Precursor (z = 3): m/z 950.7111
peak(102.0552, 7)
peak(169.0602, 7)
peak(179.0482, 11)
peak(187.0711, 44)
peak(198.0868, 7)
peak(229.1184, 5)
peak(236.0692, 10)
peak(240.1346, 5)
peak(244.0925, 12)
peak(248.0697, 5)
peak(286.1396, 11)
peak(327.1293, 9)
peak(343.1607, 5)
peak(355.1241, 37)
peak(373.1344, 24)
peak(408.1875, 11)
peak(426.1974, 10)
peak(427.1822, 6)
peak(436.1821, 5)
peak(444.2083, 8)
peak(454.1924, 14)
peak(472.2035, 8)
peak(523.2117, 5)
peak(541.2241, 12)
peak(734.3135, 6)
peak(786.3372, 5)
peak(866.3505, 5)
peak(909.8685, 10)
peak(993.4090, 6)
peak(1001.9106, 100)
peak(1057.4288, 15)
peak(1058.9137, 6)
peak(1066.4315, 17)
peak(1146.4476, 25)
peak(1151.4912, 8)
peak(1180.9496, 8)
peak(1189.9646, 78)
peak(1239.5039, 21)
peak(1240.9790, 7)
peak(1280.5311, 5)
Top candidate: EGGEVSC(cam)EPSSC(cam)GPHETC(cam)RPSGGSLGC(cam), 99%
Mods: carbamidomethylation on C7, carbamidomethylation on C12, carbamidomethylation on C18 and carbamidomethylation on C27
Molecular formula: C109H172N36O46S4
Mass error: +0.2 ppm
Matched intensity: 89%
Bonds covered: 16 of 26
From protein: IgGFc-binding protein (FCGBP, Q9Y6R7)
Explained peaks: 102.06 a1 | 169.06 b2-H2O | 179.05 y1 | 187.07 b2 | 229.12 internal EV | 236.07 y2 | 244.09 b3 | 248.07 internal SC(cam) | 286.14 internal GEV | 343.16 internal GGEV | 355.12 b4-H2O | 373.13 b4 | 436.18 y4 | 444.21 a5 | 454.19 b5-H2O | 472.20 b5 | 541.22 b6-H2O | 734.31 y8 | 786.34 y15²⁺ | 866.35 y16²⁺ | 909.87 y17²⁺ | 1001.91 y19²⁺ | 1057.43 y20-H2O²⁺ | 1058.91 b19²⁺ | 1066.43 y20²⁺ | 1146.45 y21²⁺ | 1151.49 y11 | 1180.95 y22-H2O²⁺ | 1189.96 y22²⁺ | 1239.50 y23²⁺ | 1280.53 y12

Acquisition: Biological source: Homo sapiens. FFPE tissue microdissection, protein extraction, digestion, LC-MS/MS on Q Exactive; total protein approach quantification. Sample conditions: material: colorectal tissue, microdissected cells (FFPE); clinical group: normal mucosa. Fragmented by HCD.